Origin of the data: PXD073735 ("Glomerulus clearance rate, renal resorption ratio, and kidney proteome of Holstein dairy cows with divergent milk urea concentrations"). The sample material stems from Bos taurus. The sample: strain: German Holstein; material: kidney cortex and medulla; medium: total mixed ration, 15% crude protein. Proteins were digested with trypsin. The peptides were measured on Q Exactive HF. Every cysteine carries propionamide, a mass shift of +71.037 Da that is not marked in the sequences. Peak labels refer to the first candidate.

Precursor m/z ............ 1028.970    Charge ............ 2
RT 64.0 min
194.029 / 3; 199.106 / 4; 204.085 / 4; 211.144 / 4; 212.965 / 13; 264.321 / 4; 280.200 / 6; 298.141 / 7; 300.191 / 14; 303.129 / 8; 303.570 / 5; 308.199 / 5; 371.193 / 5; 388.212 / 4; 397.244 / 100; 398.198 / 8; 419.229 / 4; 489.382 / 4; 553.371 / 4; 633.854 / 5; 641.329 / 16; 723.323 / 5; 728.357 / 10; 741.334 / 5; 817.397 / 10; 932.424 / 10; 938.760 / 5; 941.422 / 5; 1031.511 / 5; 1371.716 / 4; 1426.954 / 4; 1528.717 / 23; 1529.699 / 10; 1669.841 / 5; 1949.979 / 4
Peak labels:
y4: 397.244
y6: 641.329
y3: 300.191
y7: 728.357
a3: 303.129
internal-PEA: 298.141
b7: 741.334
b7-H2O: 723.323
b9: 941.422
internal-PL: 211.144
Proposed peptides:
* ENSPEALAETASESPM[+15.9949]PPLA (good)
PTMs: oxidation on M16; Theoretical neutral mass: 2055.9307 Da; Intensity explained: 52%; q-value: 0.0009; Protein's organism: Bos taurus; Order not fixed by the main ion series: E1-L7, A8-E9, T10-E13, P15-M16, P18-A20